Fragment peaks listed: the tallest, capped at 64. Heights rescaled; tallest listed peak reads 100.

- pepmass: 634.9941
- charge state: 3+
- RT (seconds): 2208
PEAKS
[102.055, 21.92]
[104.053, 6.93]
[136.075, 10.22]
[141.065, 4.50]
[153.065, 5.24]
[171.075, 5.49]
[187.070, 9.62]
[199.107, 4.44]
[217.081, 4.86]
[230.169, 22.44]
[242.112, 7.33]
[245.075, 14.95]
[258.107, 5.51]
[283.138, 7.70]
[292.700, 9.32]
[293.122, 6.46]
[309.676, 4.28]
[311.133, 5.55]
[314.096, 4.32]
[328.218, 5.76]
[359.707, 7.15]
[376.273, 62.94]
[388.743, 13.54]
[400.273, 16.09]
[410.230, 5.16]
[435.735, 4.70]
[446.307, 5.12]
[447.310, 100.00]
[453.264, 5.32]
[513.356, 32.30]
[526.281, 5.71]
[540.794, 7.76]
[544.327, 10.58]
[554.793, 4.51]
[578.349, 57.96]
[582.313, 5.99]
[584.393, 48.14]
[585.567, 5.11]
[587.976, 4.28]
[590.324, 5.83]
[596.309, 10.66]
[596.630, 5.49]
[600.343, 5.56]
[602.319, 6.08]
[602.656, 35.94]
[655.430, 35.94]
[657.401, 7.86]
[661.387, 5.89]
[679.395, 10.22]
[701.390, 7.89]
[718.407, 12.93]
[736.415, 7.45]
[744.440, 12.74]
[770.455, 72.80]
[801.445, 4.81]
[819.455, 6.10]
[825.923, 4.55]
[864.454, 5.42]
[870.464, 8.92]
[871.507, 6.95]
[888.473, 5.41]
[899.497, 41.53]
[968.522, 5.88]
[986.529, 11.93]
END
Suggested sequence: [+229.1629]-GILAADEST[+79.9663]GTMAK[+229.1629] [moderate]; alternatively [+229.1629]-GILAADESTGT[+79.9663]MAK[+229.1629] [very weak]
Too few site-determining ions to place the modification firmly.
From protein: Fructose-bisphosphate aldolase B (aldob, Q8JH71) | Measured neutral mass: 1901.960 Da
Fragment annotation under the best match:
ion	m/z
imm E	102.055
imm M	104.053
int(AD)	187.070
int(ES)	217.081
whole tag	230.169
int(DE)	245.075
int(AAD)	258.107
y5-H2O^2	359.707
y1	376.273
b2	400.273
y6-H3PO4^2	410.230
y2	447.310
b3	513.356
y3	578.349
b4	584.393
b5	655.430
y4-H2O	661.387
y4	679.395
y5-H2O	718.407
y5	736.415
b6	770.455
y6-H3PO4	819.455
a7	871.507
b7	899.497
b8-H2O	968.522
b8	986.529

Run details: The sample was sourced from Danio rerio. Sample details: material: liver; extract: IMAC phosphopeptide enrichment; tmt mix: wild type and elovl6 knockout livers. enzyme=trypsin. Instrument: Q Exactive Plus (fragmentation by HCD).